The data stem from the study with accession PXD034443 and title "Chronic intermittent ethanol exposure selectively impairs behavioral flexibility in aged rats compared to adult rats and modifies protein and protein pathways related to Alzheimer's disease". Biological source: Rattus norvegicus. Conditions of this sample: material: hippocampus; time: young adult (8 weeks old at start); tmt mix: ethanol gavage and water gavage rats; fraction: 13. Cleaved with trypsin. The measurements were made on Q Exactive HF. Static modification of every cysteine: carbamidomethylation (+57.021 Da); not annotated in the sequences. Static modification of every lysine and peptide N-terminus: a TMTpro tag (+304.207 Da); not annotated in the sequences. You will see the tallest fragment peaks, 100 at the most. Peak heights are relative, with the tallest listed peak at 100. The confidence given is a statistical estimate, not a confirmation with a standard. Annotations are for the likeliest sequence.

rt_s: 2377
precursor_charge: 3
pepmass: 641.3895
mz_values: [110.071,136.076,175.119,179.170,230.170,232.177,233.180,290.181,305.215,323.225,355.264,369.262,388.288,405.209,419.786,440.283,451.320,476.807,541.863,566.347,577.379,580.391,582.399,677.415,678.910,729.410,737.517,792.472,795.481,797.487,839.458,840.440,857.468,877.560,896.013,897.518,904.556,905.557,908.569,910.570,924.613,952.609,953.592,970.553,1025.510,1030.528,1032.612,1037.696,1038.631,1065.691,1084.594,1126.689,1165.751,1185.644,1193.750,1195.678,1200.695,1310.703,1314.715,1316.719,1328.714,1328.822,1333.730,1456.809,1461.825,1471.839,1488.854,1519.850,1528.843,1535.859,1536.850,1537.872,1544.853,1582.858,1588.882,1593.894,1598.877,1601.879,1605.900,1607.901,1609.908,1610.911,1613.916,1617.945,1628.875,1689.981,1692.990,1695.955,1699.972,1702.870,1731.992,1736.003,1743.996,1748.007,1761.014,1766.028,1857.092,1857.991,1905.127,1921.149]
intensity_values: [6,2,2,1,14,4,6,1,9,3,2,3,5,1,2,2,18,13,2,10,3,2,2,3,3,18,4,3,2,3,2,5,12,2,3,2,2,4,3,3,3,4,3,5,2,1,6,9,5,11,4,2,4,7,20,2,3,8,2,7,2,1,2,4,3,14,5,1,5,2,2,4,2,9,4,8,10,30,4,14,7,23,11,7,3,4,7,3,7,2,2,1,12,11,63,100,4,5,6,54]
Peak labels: 451.320 [y1], 566.347 [y2], 729.410 [y3], 857.468 [y4], 970.553 [y5], 1084.594 [y6], 1185.644 [y7], 737.517 [b1], 369.262 [b1++], 419.786 [b2++], 952.609 [b3], 476.807 [b3++], 1065.691 [b4], 1193.750 [b5], 678.910 [b6++], 1471.839 [b7], 839.458 [y4-H2O], 840.440 [y4-NH3], 924.613 [a3], 1037.696 [a4], 1165.751 [a5], 136.076 [imm(Y)], 305.215 [whole tag]
Candidate sequences:
  KTNIQYDK, 99%
Calculated mass: 1921.1454 Da
Matched intensity: 24%
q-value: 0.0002
Precursor neutral mass: 1921.147 Da